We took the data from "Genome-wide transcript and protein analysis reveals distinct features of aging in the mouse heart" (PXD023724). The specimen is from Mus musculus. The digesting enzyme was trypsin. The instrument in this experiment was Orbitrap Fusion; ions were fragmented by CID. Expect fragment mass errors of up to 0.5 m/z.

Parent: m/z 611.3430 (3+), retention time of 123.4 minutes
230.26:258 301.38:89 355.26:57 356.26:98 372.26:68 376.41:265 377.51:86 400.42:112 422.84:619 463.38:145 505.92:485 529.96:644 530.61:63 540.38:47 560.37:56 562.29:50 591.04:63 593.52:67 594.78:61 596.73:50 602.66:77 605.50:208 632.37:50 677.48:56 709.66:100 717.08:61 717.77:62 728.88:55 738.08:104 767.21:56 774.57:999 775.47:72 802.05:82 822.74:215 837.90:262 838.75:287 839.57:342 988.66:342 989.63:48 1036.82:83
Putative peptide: (tmt)-AVTGTDVDIVFSK(tmt) with a sodium ion in place of a proton (+21.982 Da) (unlocalised) - fairly confident
Source protein: Tubulin polymerization-promoting protein family member 3 (Tppp3, Q9CRB6)
Species: Mus musculus
Neutral mass: 1831.007 Da
Ion assignments:
376.41: y1
463.38: y2
709.66: y4
355.26: y4^2
822.74: y5
529.96: y7^2
717.08: y11^2
301.38: b1
400.42: b2
774.57: b6
505.92: b8^2
593.52: y3-17
540.38: b4-18
605.50: precursor-18^3
377.51: y1 isotope
775.47: b6 isotope